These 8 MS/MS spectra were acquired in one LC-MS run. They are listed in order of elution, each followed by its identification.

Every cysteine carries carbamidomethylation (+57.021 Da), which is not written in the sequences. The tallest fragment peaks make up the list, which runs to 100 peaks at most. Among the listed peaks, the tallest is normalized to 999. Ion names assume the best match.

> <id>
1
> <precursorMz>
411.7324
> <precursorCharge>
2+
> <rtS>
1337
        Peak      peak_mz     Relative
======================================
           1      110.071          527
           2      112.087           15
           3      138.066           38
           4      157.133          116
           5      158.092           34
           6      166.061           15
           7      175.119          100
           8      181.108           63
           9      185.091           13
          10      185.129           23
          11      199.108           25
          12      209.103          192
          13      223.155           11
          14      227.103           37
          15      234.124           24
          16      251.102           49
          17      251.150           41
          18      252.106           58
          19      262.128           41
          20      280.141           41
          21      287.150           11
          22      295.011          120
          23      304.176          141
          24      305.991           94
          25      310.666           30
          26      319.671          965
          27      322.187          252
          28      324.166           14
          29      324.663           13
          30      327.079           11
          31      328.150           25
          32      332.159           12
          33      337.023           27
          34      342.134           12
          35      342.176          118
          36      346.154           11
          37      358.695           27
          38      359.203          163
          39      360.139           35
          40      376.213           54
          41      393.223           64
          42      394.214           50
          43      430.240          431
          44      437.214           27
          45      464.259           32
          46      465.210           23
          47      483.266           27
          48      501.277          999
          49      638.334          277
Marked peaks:
m/z 175.119: y1+
m/z 359.203: y3+
m/z 430.240: y4+
m/z 501.277: y5+
m/z 638.334: y6+
m/z 319.671: y6++
m/z 376.213: y7++
m/z 185.129: b2+
m/z 322.187: b3+
m/z 393.223: b4+
m/z 464.259: b5+
m/z 158.092: y1-NH3+
m/z 342.176: y3-NH3+
m/z 483.266: y5-H2O+
m/z 310.666: y6-H2O++
m/z 304.176: b3-H2O+
m/z 157.133: a2+
m/z 181.108: int HA-CO
m/z 185.091: int PS
m/z 209.103: int HA
m/z 223.155: int LH-CO
m/z 251.150: int LH
m/z 280.141: int HAA
m/z 110.071: immonium H
m/z 112.087: immonium R-NH3
Proposed peptide: ALHAAPSR
Match confidence: high, 99%

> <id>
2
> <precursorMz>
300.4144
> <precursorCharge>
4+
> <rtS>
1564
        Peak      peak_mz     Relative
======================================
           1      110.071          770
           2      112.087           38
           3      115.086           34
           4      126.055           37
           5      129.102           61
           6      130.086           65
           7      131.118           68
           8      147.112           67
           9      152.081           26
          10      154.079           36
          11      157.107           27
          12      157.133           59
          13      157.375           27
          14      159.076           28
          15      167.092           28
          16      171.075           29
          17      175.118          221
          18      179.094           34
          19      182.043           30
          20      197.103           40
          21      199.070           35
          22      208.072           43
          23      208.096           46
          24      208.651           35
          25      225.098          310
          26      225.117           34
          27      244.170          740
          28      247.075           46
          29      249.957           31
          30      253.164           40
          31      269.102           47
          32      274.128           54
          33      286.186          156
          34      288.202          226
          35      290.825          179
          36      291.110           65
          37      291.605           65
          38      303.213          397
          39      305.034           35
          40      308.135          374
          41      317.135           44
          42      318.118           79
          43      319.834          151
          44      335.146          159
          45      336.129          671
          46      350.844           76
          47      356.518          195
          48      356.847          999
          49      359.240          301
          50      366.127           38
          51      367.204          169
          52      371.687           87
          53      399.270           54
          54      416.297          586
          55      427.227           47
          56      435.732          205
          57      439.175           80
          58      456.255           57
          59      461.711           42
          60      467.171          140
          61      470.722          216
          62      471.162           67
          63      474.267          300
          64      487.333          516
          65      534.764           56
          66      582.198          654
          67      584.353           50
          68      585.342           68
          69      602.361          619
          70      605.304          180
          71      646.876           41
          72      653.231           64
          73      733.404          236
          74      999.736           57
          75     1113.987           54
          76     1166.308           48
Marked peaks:
m/z 147.112: y1+
m/z 303.213: y2+
m/z 416.297: y3+
m/z 208.651: y3++
m/z 487.333: y4+
m/z 244.170: y4++
m/z 602.361: y5+
m/z 733.404: y6+
m/z 367.204: y6++
m/z 435.732: y7++
m/z 290.825: y7+++
m/z 319.834: y8+++
m/z 129.102: y1-H2O+
m/z 130.086: y1-NH3+
m/z 286.186: y2-NH3+
m/z 399.270: y3-NH3+
m/z 584.353: y5-H2O+
m/z 534.764: y9-NH3++
m/z 197.103: int SH-CO
m/z 225.098: int SH
m/z 247.075: int MD
m/z 456.255: int DALR
m/z 471.162: int SHMD
m/z 110.071: immonium H
m/z 112.087: immonium R-NH3
Proposed peptide: LQSHMDALRK
Match confidence: high, 99%

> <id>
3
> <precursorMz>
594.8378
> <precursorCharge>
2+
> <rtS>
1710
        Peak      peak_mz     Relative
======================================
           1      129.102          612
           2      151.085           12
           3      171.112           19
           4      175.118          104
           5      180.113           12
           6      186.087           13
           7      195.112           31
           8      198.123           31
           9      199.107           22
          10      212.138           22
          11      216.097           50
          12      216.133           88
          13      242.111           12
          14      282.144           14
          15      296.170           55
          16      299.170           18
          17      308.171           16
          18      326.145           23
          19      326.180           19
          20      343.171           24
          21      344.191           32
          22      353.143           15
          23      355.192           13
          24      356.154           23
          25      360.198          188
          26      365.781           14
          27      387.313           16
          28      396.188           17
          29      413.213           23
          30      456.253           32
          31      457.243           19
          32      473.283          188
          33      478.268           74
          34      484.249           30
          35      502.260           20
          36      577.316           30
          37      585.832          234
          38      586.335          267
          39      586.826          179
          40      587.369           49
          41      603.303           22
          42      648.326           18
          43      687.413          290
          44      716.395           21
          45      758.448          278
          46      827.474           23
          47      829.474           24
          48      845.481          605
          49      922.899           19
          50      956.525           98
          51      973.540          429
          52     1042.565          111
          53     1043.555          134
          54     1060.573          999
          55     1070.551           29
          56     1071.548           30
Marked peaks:
m/z 175.118: y1+
m/z 360.198: y3+
m/z 473.283: y4+
m/z 687.413: y6+
m/z 758.448: y7+
m/z 845.481: y8+
m/z 973.540: y9+
m/z 1060.573: y10+
m/z 216.133: b2+
m/z 344.191: b3+
m/z 502.260: b5+
m/z 603.303: b6+
m/z 716.395: b7+
m/z 829.474: b8+
m/z 343.171: y3-NH3+
m/z 456.253: y4-NH3+
m/z 827.474: y8-H2O+
m/z 478.268: y9-H2O++
m/z 1042.565: y10-H2O+
m/z 198.123: b2-H2O+
m/z 199.107: b2-NH3+
m/z 326.180: b3-H2O+
m/z 413.213: b4-H2O+
m/z 484.249: b5-H2O+
m/z 585.832: parent-H2O++
m/z 171.112: int LG
m/z 186.087: int GQ
m/z 216.097: int SQ
m/z 299.170: int LGQ
m/z 586.335: parent-H2O++ 13C
Proposed peptide: KSQSATLLGQR
Match confidence: high, 99%

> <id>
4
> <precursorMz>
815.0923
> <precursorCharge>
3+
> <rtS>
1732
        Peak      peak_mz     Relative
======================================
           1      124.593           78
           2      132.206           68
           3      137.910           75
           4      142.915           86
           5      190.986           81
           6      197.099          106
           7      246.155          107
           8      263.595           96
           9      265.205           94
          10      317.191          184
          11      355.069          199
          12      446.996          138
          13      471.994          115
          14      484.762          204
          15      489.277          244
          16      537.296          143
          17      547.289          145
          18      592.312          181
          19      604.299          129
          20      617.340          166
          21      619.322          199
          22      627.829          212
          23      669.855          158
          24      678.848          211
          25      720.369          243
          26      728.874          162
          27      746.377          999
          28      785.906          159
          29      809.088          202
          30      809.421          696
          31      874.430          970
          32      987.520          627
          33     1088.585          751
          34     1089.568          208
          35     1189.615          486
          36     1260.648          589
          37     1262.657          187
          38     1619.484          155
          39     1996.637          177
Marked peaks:
m/z 246.155: y2+
m/z 317.191: y3+
m/z 489.277: y5+
m/z 617.340: y6+
m/z 746.377: y7+
m/z 874.430: y8+
m/z 987.520: y9+
m/z 1189.615: y11+
m/z 1260.648: y12+
m/z 484.762: b10++
m/z 592.312: b12++
m/z 627.829: b13++
m/z 728.874: b15++
m/z 619.322: b13-NH3++
m/z 720.369: b15-NH3++
m/z 809.088: parent-H2O+++
m/z 809.421: parent-NH3+++
Proposed peptide: SGGRKSPVQASQATTLQEQTAAAR
Match confidence: fairly high, 90%

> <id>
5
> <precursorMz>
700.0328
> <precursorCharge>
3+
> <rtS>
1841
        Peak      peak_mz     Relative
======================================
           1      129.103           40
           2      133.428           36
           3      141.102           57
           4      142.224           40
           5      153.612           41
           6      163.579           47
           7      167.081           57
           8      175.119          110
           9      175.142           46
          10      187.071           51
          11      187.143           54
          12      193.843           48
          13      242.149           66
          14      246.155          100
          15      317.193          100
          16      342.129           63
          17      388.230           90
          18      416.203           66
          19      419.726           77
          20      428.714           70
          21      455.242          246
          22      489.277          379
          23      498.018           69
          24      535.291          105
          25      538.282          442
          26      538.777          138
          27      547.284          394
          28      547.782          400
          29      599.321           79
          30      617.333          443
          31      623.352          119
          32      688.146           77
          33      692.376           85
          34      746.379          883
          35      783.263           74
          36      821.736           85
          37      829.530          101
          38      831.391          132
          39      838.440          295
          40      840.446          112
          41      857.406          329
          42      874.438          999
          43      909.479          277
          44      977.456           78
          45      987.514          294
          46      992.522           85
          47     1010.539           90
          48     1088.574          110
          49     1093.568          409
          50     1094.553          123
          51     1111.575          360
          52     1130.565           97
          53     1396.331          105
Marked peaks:
m/z 388.230: y5+
m/z 489.277: y6+
m/z 617.333: y7+
m/z 746.379: y8+
m/z 874.438: y9+
m/z 987.514: y10+
m/z 1088.574: y11+
m/z 1010.539: b10+
m/z 1111.575: b11+
m/z 599.321: y7-H2O+
m/z 857.406: y9-NH3+
m/z 992.522: b10-H2O+
m/z 1093.568: b11-H2O+
m/z 1094.553: b11-NH3+
m/z 547.284: b11-H2O++
m/z 547.782: b11-NH3++
Proposed peptide: [Acetyl]-KSPVQASQAATLQEQTAAAGV
Match confidence: fairly high, 85%

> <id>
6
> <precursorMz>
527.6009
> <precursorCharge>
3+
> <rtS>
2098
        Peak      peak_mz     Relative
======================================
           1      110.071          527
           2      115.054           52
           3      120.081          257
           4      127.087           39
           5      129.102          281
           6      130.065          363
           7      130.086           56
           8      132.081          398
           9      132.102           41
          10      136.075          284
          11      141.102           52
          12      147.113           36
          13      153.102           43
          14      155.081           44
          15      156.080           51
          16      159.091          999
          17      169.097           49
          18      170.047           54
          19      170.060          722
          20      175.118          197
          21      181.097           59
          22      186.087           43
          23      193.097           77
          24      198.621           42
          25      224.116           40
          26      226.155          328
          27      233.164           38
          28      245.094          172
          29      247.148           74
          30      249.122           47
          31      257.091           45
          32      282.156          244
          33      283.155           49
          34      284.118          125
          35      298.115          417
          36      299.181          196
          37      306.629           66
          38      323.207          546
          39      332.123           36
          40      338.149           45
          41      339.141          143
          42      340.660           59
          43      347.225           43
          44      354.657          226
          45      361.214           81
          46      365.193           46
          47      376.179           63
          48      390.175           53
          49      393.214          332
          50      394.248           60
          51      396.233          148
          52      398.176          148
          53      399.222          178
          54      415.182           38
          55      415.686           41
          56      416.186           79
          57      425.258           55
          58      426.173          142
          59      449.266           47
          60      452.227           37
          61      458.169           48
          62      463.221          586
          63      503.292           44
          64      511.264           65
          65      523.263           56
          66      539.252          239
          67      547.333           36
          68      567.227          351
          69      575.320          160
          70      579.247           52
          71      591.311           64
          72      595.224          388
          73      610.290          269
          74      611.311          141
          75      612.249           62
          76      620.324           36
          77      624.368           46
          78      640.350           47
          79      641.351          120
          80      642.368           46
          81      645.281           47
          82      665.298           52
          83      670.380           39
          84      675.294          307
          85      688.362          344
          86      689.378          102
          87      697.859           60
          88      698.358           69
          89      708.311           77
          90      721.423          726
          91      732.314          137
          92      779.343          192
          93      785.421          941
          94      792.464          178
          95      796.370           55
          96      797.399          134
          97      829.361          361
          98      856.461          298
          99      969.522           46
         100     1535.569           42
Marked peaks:
m/z 132.102: y1+
m/z 463.221: y4+
m/z 591.311: y5+
m/z 688.362: y6+
m/z 785.421: y7+
m/z 393.214: y7++
m/z 856.461: y8+
m/z 697.859: y13++
m/z 612.249: b5+
m/z 306.629: b5++
m/z 796.370: b7+
m/z 399.222: y4-CH4SO+
m/z 624.368: y6-CH4SO+
m/z 721.423: y7-CH4SO+
m/z 361.214: y7-CH4SO++
m/z 792.464: y8-CH4SO+
m/z 458.169: b4-NH3+
m/z 595.224: b5-NH3+
m/z 298.115: b5-NH3++
m/z 708.311: b6-NH3+
m/z 354.657: b6-NH3++
m/z 779.343: b7-NH3+
m/z 390.175: b7-NH3++
m/z 323.207: int PPK
m/z 339.141: int SNH
m/z 365.193: int NHL
m/z 426.173: int SSNH
m/z 452.227: int SNHL
m/z 110.071: immonium H
m/z 159.091: immonium W
m/z 698.358: y13++ 13C
Proposed peptide: WSSNHLAPPKPM[Oxidation]SL
Match confidence: high, 99%

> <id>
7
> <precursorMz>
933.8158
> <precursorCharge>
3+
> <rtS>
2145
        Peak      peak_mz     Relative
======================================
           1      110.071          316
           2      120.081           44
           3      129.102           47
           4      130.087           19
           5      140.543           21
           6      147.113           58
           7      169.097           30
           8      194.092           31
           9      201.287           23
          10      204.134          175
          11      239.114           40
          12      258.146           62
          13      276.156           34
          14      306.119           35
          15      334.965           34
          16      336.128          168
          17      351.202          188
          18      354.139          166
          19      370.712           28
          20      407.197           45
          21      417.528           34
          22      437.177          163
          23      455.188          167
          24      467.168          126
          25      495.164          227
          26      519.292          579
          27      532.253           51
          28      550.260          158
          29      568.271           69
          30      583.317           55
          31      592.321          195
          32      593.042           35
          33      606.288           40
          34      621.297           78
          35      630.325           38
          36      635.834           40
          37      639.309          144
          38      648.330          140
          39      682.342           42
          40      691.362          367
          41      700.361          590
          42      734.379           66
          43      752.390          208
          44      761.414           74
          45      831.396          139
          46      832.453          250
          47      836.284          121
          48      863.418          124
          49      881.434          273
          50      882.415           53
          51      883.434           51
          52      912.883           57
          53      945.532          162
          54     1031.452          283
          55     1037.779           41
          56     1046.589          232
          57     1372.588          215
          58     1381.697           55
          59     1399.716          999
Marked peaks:
m/z 147.113: y1+
m/z 204.134: y2+
m/z 351.202: y3+
m/z 519.292: y5+
m/z 648.330: y6+
m/z 761.414: y7+
m/z 832.453: y8+
m/z 945.532: y9+
m/z 1046.589: y10+
m/z 592.321: y11++
m/z 635.834: y12++
m/z 1399.716: y13+
m/z 700.361: y13++
m/z 129.102: y1-H2O+
m/z 130.087: y1-NH3+
m/z 630.325: y6-H2O+
m/z 583.317: y11-H2O++
m/z 1381.697: y13-H2O+
m/z 691.362: y13-H2O++
m/z 169.097: int PA
m/z 239.114: int HT
m/z 336.128: int ESH-H2O
m/z 354.139: int ESH
m/z 455.188: int ESHT
m/z 110.071: immonium H
m/z 120.081: immonium F
Proposed peptide: [Acetyl]-EAGKKPAASPHAGRESHTLALEPAFGK
Match confidence: fairly high, 90%

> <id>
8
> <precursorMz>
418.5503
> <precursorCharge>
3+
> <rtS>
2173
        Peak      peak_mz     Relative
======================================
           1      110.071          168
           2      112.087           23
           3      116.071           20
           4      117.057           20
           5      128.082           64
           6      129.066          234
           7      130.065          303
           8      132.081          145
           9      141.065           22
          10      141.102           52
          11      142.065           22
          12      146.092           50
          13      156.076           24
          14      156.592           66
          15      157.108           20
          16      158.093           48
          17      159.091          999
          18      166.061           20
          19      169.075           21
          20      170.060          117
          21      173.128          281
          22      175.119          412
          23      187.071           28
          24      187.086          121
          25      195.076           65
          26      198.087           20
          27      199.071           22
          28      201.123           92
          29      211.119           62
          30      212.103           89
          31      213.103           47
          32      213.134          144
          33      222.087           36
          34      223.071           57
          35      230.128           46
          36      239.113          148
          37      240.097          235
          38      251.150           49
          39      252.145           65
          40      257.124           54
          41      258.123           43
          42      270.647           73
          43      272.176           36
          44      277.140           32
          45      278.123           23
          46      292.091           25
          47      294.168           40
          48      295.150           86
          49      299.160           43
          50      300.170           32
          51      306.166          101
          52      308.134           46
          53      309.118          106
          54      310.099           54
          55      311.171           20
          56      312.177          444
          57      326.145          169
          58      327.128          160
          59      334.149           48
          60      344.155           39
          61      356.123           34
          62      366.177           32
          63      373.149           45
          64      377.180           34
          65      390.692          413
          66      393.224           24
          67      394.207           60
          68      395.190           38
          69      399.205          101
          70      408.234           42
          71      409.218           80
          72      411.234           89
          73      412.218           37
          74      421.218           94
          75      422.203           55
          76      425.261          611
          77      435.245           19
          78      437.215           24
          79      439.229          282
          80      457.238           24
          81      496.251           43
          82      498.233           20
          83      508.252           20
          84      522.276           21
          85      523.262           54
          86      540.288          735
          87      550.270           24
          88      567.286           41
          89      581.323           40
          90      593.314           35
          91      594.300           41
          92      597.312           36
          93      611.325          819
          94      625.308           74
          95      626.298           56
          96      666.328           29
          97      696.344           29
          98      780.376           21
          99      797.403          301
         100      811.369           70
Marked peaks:
m/z 175.119: y1+
m/z 312.177: y2+
m/z 156.592: y2++
m/z 425.261: y3+
m/z 213.134: y3++
m/z 540.288: y4+
m/z 270.647: y4++
m/z 611.325: y5+
m/z 306.166: y5++
m/z 797.403: y6+
m/z 399.205: y6++
m/z 257.124: b2+
m/z 344.155: b3+
m/z 457.238: b4+
m/z 157.108: y1-H2O+
m/z 158.093: y1-NH3+
m/z 294.168: y2-H2O+
m/z 295.150: y2-NH3+
m/z 408.234: y3-NH3+
m/z 522.276: y4-H2O+
m/z 523.262: y4-NH3+
m/z 593.314: y5-H2O+
m/z 594.300: y5-NH3+
m/z 780.376: y6-NH3+
m/z 390.692: y6-NH3++
m/z 239.113: b2-H2O+
m/z 240.097: b2-NH3+
m/z 326.145: b3-H2O+
m/z 327.128: b3-NH3+
m/z 439.229: b4-H2O+
m/z 625.308: b5-H2O+
m/z 626.298: b5-NH3+
m/z 696.344: b6-H2O+
m/z 811.369: b7-H2O+
m/z 173.128: int SL-CO
m/z 187.071: int AD
m/z 201.123: int SL
m/z 230.128: int WA-CO
m/z 251.150: int IH
m/z 258.123: int WA
m/z 272.176: int LW-CO
m/z 300.170: int LW
m/z 366.177: int DIH
m/z 373.149: int WAD
m/z 437.215: int ADIH
m/z 110.071: immonium H
m/z 112.087: immonium R-NH3
m/z 159.091: immonium W
Proposed peptide: QQSLWADIHR
Match confidence: high, 99%

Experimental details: Organism of origin: Homo sapiens. Fragmentation used: HCD.